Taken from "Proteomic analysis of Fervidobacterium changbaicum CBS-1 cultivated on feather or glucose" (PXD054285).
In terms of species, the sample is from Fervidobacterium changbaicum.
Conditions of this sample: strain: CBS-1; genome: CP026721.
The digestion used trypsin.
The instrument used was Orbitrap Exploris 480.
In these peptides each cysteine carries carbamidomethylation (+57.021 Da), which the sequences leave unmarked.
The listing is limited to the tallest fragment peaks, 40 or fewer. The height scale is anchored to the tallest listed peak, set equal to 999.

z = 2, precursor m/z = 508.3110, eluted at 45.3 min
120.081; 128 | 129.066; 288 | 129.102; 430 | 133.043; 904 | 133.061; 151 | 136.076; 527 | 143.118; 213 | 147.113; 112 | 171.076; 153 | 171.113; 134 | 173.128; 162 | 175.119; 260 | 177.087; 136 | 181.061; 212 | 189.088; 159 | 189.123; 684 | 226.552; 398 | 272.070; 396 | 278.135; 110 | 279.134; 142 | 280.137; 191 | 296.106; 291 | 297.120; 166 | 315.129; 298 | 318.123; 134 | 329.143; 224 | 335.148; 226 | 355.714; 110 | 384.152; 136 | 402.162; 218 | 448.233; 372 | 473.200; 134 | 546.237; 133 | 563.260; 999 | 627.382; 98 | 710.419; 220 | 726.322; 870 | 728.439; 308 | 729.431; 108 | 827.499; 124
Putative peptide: LKGTLNTVAV (confidence 70%) / another sequence or form (confidence 30%)
Matched peaks: y2-H2O at 171.113, y2 at 189.123, b7-H2O++ at 355.714, b6 at 627.382, b7-H2O at 710.419, b7 at 728.439, b8 at 827.499